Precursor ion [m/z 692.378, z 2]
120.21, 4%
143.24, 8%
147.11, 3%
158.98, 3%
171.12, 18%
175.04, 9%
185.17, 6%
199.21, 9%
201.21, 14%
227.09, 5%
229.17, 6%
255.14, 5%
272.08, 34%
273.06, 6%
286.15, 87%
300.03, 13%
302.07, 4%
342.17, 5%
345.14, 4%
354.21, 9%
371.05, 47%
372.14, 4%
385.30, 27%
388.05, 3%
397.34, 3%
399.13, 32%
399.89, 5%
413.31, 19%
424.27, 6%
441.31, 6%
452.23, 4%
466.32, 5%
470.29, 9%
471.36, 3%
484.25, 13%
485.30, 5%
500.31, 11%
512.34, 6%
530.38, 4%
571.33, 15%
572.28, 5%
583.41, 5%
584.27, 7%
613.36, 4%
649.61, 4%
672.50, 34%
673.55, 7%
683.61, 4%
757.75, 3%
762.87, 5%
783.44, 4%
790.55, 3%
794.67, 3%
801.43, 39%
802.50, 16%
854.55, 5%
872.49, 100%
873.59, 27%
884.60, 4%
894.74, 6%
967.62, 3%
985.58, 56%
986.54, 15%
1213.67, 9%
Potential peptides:
1. VADIIAETADIPR | high, 99%
Modifications: none | Chemical formula: C60H102N16O21 | Calculated mass: 1382.7405 Da | Cleavages seen: 11 of 12 | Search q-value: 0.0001 | Protein: Acyl carrier protein (acpXL, A0A1S1P5J8) | Residues: 11-23 | Order not fixed by the main ion series: V1-A2
Explained peaks: 143.24 (a2); 171.12 (b2); 175.04 (y1); 255.14 (y2-NH3); 272.08 (y2); 286.15 (b3); 385.30 (y3); 399.13 (b4); 484.25 (a5 or y9-H2O^2+); 500.31 (y4); 512.34 (b5); 571.33 (y5); 572.28 (y5 iso1); 583.41 (b6); 672.50 (y6); 673.55 (y6 iso1); 783.44 (y7-H2O); 801.43 (y7); 802.50 (y7 iso1); 854.55 (y8-H2O); 872.49 (y8); 873.59 (y8 iso1); 884.60 (b9); 967.62 (y9-H2O); 985.58 (y9); 986.54 (y9 iso1); 1213.67 (y11)

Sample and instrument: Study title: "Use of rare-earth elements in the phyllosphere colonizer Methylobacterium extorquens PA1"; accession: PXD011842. In terms of species, the sample is from Methylorubrum extorquens PA1. The study examines how rare-earth elements such as La3+ regulate methanol dehydrogenases and other proteins in the phyllosphere bacterium Methylobacterium extorquens PA1. Proteomes of bacteria recovered from Arabidopsis thaliana leaves (in planta) were compared with those of bacteria grown on plates, and La3+-regulated proteins were identified in defined media. Recorded for this sample: strain: PA1; material: bacterial cells. Protease used: trypsin. Acquired on Orbitrap Fusion with HCD. Fragment m/z values are accurate only to about 0.5.